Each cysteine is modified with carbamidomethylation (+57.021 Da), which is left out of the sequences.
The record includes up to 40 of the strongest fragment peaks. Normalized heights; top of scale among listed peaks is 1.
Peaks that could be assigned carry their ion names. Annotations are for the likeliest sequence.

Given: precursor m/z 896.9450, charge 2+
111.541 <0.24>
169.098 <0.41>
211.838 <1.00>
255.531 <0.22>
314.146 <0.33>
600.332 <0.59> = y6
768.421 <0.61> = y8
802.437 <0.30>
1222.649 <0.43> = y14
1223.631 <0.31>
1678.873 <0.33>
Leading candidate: AADAGGGAPAGASAPAPAGDLK
P(correct): 0.60
Runners-up: none
Measured neutral mass: 1791.875 Da

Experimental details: Biological source: Cupriavidus necator H16. Sample conditions: strain: Re2058/pCB113 (derived from H16); material: promoter pull-down eluate from crude protein extract; medium: mineral salts medium with canola oil and urea; treatment: promoter DNA pull-down. Protein digestion was performed with trypsin. The experiment used Q Exactive HF as its mass spectrometer. Multiply charged fragments may be listed at their singly charged m/z, since the data were charge-deconvoluted.